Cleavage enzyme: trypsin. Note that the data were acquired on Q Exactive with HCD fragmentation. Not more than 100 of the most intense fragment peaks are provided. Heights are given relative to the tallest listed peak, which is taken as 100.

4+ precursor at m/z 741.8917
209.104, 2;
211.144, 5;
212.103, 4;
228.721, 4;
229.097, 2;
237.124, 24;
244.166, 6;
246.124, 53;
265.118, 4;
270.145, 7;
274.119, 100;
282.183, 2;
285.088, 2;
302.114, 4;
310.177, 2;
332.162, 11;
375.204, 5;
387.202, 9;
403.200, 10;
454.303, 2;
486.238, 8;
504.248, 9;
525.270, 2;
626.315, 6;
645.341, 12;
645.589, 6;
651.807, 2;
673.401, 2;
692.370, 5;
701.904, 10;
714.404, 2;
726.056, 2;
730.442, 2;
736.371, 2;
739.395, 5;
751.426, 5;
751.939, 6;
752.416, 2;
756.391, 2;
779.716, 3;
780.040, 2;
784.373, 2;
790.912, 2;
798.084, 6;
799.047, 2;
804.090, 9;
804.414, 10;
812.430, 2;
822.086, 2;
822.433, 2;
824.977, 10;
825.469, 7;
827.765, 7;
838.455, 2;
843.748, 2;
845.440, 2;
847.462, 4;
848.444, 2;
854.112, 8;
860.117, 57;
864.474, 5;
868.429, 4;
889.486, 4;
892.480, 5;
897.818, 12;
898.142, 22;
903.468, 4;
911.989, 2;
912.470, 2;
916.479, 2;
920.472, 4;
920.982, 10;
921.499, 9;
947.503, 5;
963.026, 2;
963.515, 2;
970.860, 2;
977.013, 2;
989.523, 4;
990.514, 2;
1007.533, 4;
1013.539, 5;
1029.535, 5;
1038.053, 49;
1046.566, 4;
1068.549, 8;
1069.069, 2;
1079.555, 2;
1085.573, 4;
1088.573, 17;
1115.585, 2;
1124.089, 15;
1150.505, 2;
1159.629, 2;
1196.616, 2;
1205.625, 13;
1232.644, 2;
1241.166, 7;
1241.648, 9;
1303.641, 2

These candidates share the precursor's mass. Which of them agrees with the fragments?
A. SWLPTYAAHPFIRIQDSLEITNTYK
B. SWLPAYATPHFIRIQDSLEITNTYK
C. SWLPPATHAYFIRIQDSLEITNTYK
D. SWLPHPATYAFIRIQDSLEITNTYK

Option B, SWLPAYATPHFIRIQDSLEITNTYK. Ion types: b and y; matched: 17 for A, 23 for B, 17 for C and 20 for D.

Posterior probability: 90%
Annotation:
- y2, 310.18
- y4, 525.27
- y5, 626.32
- y6, 739.40
- y7, 868.43
- y9, 1068.55
- y13^2, 790.91
- y14^2, 847.46
- y15^2, 920.98
- y16^2, 989.52
- y17^2, 1038.05
- y17^3, 692.37
- y18^2, 1088.57
- y18^3, 726.06
- y19^2, 1124.09
- y20^2, 1205.63
- y20^3, 804.09
- y21^2, 1241.17
- y21^3, 827.77
- y22^3, 860.12
- y22^4, 645.34
- y23^3, 897.82
- b2, 274.12
- b3, 387.20
- y8-H2O, 963.52
- y14-H2O^2, 838.46
- y15-H2O^2, 911.99
- y15-NH3^2, 912.47
- y17-NH3^2, 1029.54
- y18-H2O^2, 1079.56
- y19-NH3^2, 1115.59
- y20-H2O^2, 1196.62
- y21-NH3^2, 1232.64
- a2, 246.12
- int(LP), 211.14
- int(TY-CO), 237.12
- int(TY), 265.12
- int(ATP), 270.15
- int(LPA), 282.18
- int(PAY), 332.16
- int(PAYA), 403.20
- int(PAYAT), 504.25
- y22^4 iso1, 645.59